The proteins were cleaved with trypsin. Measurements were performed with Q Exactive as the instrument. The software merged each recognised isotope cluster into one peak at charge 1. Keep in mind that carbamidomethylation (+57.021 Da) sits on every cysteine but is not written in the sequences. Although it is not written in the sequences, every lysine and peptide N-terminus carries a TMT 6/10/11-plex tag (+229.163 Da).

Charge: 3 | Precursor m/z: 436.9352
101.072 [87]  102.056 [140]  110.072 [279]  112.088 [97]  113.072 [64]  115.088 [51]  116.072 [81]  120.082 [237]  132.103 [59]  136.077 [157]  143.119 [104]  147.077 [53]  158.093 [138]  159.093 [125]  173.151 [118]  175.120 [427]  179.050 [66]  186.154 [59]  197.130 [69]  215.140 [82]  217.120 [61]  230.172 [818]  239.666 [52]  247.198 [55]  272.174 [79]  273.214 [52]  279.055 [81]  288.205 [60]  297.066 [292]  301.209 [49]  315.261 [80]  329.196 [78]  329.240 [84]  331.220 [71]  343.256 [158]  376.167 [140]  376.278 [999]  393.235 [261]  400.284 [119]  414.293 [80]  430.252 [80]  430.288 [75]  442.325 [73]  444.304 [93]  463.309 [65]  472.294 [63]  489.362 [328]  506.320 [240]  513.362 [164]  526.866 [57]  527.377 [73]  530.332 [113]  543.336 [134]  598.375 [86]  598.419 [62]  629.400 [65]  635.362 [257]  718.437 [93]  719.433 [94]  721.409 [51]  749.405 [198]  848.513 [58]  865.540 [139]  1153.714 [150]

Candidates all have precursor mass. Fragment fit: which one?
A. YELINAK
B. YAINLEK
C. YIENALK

Option C.

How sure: 0.99
Ions assigned: 376.28 is y1, 489.36 is y2, 393.24 is b1, 506.32 is b2, 635.36 is b3, 749.41 is b4, 721.41 is a4, 102.06 is imm E, 136.08 is imm Y, 230.17 is whole tag